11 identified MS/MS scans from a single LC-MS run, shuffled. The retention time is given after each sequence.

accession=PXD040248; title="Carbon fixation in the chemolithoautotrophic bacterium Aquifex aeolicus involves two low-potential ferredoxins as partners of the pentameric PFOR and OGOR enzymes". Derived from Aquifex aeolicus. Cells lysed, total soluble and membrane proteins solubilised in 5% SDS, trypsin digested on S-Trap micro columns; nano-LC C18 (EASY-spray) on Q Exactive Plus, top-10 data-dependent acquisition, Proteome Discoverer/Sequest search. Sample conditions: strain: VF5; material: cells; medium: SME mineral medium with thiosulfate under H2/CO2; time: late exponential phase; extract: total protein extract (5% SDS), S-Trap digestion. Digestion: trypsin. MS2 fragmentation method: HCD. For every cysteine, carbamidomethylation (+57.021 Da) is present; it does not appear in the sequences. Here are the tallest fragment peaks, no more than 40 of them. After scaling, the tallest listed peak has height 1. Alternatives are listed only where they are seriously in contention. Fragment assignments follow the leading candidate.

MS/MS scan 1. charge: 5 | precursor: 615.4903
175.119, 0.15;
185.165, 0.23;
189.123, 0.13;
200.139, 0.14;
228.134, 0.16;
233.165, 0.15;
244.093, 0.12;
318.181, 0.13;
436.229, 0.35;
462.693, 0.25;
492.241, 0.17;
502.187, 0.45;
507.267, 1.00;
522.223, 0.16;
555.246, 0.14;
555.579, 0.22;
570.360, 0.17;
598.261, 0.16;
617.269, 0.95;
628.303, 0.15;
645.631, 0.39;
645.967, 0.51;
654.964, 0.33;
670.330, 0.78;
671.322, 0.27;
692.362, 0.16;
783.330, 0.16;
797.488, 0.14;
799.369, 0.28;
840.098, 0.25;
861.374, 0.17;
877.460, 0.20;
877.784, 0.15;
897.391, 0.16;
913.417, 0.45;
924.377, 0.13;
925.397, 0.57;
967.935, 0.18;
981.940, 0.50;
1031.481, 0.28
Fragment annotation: {"y1": 175.12, "int. QV-CO": 200.14, "int. QV": 228.13, "int. NE": 244.09, "y3": 436.23, "b8^2+": 462.69, "b4": 502.19, "y4": 507.27, "b13^3+": 522.22, "b14^3+": 555.25, "b14^3+ M+1": 555.58, "b15^3+": 598.26, "b16^3+": 617.27, "b17^3+": 654.96, "y5": 670.33, "y6": 799.37, "y7": 913.42, "b8": 924.38, "b16^2+": 925.40, "b17^2+": 981.94, "b18^2+": 1031.48}
Putative peptide: RDDDPTHSPMFHQVEGLVVNEYANFR (confidence 99%)
Retention time: 134.3 min

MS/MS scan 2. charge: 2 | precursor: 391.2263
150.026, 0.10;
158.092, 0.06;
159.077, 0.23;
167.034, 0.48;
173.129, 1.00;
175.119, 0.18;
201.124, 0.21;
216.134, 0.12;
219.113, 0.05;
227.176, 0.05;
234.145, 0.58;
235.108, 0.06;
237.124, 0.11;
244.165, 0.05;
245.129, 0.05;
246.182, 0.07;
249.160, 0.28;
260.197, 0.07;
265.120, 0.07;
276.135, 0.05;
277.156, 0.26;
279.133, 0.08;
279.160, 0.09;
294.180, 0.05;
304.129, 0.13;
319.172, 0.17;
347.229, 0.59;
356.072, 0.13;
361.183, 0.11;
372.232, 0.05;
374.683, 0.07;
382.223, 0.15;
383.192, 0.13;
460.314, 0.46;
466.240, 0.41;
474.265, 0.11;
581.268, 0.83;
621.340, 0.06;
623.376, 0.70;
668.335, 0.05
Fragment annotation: {"b2": 159.08, "y2-H2O": 216.13, "y2": 234.15, "b3-H2O": 304.13, "y3": 347.23, "p-H2O^2+": 382.22, "y4": 460.31, "y5": 623.38}
Putative peptide: GTYLLSK (confidence 99%)
Retention time: 43.1 min

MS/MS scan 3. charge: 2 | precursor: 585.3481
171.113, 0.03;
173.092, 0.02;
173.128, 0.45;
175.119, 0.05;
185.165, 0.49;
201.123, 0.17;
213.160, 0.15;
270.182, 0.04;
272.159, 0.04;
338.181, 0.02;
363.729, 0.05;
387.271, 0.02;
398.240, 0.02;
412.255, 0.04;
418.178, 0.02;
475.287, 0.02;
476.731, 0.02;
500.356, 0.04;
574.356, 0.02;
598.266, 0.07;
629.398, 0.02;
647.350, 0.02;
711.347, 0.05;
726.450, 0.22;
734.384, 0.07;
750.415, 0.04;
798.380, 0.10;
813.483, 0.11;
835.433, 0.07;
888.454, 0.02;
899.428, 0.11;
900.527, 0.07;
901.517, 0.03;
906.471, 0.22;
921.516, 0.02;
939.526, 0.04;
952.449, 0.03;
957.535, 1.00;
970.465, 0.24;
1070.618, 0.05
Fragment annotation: {"int. IG": 171.11, "y1": 175.12, "a2": 185.17, "b2": 213.16, "b3": 270.18, "y6^2+": 363.73, "y3": 387.27, "y7-H2O^2+": 398.24, "y4": 500.36, "y5": 629.40, "y6": 726.45, "y7": 813.48, "y9-H2O": 939.53, "y9": 957.54, "y10": 1070.62}
Putative peptide: VIGSSPEILVR (confidence 99%)
Another precursor seems to contribute: TVATSIEM[Oxidation]FR, charge 2, m/z 585.79; its peaks: b2 201.12, b3 272.16, y4 598.27, y5 711.35, y6 798.38, y7 899.43, y8 970.47
Retention time: 84.0 min

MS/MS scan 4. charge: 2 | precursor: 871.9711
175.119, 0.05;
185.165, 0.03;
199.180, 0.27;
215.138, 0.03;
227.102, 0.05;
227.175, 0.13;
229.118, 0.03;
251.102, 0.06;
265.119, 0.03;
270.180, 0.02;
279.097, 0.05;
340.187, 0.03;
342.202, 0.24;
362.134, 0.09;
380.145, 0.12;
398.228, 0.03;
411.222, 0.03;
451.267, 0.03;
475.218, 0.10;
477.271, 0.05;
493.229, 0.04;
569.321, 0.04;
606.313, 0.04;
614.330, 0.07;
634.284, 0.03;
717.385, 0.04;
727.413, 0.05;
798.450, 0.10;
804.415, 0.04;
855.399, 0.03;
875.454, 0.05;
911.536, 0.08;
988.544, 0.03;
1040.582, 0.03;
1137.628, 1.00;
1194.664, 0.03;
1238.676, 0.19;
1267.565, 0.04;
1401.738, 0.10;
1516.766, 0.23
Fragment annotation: {"y1": 175.12, "a2": 199.18, "int. PE": 227.10, "b2": 227.18, "int. ID": 229.12, "int. DY-CO": 251.10, "int. YT": 265.12, "int. DY": 279.10, "int. PEI": 340.19, "b3": 342.20, "int. DYT-H2O": 362.13, "int. DYT": 380.15, "int. PEIA": 411.22, "y3": 451.27, "int. IDYT": 493.23, "y9^2+": 569.32, "b5": 606.31, "y4": 614.33, "y5": 727.41, "y6": 798.45, "y7": 911.54, "y8": 1040.58, "y9": 1137.63, "y10": 1238.68, "y11": 1401.74, "y12": 1516.77}
Putative peptide: LIDYTPEIAIYLYR (confidence 99%)
Another precursor seems to contribute: GLVEHFGDPEGEVLFIASGTAAAQAK, charge 3, m/z 872.11; its peaks: b3 270.18, y8 717.39, y9 804.42, b8 855.40, y10 875.45, y11 988.54, b12 1267.57
Retention time: 139.0 min

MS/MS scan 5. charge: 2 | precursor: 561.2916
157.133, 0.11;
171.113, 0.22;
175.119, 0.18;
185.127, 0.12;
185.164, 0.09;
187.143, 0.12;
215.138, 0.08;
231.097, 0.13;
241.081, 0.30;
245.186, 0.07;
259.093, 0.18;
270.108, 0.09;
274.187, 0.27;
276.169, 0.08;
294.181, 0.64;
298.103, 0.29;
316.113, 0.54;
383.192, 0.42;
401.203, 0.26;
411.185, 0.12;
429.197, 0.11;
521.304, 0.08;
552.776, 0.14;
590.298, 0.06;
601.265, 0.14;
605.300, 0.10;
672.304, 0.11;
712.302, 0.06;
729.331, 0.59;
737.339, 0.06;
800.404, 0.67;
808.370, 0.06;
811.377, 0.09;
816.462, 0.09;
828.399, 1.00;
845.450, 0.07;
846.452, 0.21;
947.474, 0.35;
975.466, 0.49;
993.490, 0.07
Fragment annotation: {"int. EE-CO": 231.10, "int. EE-H2O": 241.08, "int. EE": 259.09, "y2-H2O": 276.17, "y2": 294.18, "y5": 521.30, "p-NH3^2+": 552.78, "b4": 601.27, "b5": 672.30, "b6-NH3": 712.30, "b6": 729.33, "a7": 800.40, "b7-NH3": 811.38, "b7": 828.40, "a8": 947.47, "b8": 975.47}
Putative peptide: RWEEAGVFK (confidence 99%)
Retention time: 61.1 min

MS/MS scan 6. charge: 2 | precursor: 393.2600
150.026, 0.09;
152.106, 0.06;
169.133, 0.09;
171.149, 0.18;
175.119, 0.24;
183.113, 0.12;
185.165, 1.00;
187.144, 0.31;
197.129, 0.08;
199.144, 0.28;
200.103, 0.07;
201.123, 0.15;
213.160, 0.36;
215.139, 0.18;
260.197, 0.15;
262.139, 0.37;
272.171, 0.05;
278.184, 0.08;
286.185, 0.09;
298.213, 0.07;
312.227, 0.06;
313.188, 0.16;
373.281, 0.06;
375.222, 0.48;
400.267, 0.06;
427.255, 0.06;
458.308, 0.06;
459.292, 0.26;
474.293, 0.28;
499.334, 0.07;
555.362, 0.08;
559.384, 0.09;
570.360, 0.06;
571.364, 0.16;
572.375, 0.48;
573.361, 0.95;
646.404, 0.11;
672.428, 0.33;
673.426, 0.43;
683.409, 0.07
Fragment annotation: {"int. VV-CO": 171.15, "a2": 185.17, "int. VV": 199.14, "b2": 213.16, "y2": 262.14, "int. VVV": 298.21, "b3": 312.23, "y3": 375.22, "int. VVLD": 427.26, "y4": 474.29, "y5": 573.36, "y6": 672.43}
Putative peptide: IVVVLDK (confidence 99%)
Retention time: 58.0 min

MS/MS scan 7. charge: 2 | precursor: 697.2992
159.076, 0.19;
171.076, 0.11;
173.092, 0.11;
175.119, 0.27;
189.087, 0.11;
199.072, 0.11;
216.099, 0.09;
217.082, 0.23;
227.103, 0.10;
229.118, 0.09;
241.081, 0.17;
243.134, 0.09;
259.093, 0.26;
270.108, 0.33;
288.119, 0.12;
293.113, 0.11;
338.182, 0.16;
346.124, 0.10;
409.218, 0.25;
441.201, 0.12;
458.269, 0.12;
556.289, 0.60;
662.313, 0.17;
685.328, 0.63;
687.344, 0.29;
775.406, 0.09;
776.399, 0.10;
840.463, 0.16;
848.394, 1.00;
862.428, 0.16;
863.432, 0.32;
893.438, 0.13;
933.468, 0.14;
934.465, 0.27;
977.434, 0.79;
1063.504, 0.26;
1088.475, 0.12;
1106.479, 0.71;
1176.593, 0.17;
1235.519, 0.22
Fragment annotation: {"b2": 159.08, "y1": 175.12, "int. SE-CO": 189.09, "int. SE-H2O": 199.07, "int. SE": 217.08, "int. EE-H2O": 241.08, "int. EE": 259.09, "b3-H2O": 270.11, "b3": 288.12, "int. EY": 293.11, "y2": 338.18, "int. SEE": 346.12, "y3": 409.22, "y4": 556.29, "y5": 685.33, "y6": 848.39, "y7": 977.43, "y8-H2O": 1088.48, "y8": 1106.48, "y9": 1235.52}
Putative peptide: ASEEEYEFAYR (confidence 99%)
Retention time: 79.9 min

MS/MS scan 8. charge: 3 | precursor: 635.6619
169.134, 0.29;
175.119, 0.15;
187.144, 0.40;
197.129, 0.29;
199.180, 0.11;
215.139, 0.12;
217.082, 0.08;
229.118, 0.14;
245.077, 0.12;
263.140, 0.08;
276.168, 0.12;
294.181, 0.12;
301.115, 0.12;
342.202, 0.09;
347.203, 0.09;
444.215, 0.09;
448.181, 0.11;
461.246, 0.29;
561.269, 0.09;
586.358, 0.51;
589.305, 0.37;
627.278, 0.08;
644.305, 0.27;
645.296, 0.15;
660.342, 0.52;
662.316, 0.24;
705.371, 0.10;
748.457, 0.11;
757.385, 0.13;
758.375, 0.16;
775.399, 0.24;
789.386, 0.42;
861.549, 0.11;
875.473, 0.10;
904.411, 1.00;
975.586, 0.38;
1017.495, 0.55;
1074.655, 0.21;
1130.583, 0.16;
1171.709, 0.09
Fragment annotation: {"y1": 175.12, "a2": 187.14, "b2-H2O": 197.13, "b2": 215.14, "int. DE-CO": 217.08, "int. LD": 229.12, "int. DE": 245.08, "y2": 276.17, "int. NDA": 301.12, "int. ILD": 342.20, "y3": 347.20, "int. NDAF": 448.18, "y4": 461.25, "y5": 589.31, "b6-H2O": 644.31, "y6": 660.34, "b6": 662.32, "b7-H2O": 757.39, "b7-NH3": 758.38, "b7": 775.40, "y7": 789.39, "y8": 904.41, "y9": 1017.50, "y10": 1130.58}
Putative peptide: TLNDAFIILDEAQNATR (confidence 99%)
Another precursor seems to contribute: VPVNLEVLLFK, charge 2, m/z 635.89; its peaks: y2 294.18, y6 748.46, y7 861.55, y8 975.59, y9 1074.66, y10 1171.71
Retention time: 137.0 min

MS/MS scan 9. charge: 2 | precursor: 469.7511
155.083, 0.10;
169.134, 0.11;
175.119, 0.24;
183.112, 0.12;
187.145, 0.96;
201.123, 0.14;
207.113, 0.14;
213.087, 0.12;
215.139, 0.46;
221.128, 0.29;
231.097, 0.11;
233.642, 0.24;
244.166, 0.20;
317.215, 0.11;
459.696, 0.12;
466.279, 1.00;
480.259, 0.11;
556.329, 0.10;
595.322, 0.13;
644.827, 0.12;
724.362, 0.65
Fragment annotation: {"y1": 175.12, "a2": 187.15, "b2": 215.14, "y4^2+": 233.64, "y4": 466.28, "y5": 595.32, "y6": 724.36}
Putative peptide: TLEEPPPR (confidence 99%)
Retention time: 27.7 min

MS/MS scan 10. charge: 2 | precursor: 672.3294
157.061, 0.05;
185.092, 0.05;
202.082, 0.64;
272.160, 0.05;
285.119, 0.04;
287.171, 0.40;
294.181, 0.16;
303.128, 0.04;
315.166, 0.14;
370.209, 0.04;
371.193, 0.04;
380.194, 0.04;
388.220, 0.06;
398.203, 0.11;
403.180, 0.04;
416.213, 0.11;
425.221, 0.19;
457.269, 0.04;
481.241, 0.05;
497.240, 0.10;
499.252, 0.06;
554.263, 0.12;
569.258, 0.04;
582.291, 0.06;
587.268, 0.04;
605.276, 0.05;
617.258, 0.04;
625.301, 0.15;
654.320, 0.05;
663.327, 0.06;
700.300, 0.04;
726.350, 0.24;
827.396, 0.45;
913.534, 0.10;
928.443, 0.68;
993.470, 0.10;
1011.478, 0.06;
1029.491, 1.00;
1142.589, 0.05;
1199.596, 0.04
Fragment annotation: {"b3": 202.08, "int. GLT": 272.16, "a4": 287.17, "y2": 294.18, "b4": 315.17, "a5": 388.22, "b5-H2O": 398.20, "int. TTAE": 403.18, "b5": 416.21, "y3": 425.22, "b6-H2O": 499.25, "y4": 554.26, "y5": 625.30, "p-H2O^2+": 663.33, "y6": 726.35, "y7": 827.40, "y8": 928.44, "y9-H2O": 1011.48, "y9": 1029.49, "y11": 1199.60}
Putative peptide: SGGLTTTTAEMFK (confidence 99%)
Retention time: 89.4 min

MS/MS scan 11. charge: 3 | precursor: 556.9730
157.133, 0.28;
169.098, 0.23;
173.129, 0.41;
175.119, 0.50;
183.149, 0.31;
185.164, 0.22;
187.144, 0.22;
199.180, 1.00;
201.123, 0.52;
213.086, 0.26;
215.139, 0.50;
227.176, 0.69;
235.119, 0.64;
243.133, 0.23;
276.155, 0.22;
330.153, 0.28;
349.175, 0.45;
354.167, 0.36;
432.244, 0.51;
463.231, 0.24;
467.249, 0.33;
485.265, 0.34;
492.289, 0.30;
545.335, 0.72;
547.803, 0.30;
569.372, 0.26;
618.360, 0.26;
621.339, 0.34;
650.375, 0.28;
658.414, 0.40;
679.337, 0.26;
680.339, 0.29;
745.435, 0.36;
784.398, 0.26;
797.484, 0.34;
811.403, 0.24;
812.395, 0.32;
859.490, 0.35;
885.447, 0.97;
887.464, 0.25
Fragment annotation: {"b2": 235.12, "b4^2+": 243.13, "y2": 276.16, "b6^2+": 349.18, "b3-H2O": 354.17, "y4": 432.24, "int. HIPD": 463.23, "b4-H2O": 467.25, "b4": 485.27, "y5": 545.34, "y6": 658.41, "b6-H2O": 679.34, "y7": 745.44, "y8": 859.49}
Putative peptide: HPHIPDINSLLGVEK (confidence 99%)
Retention time: 119.1 min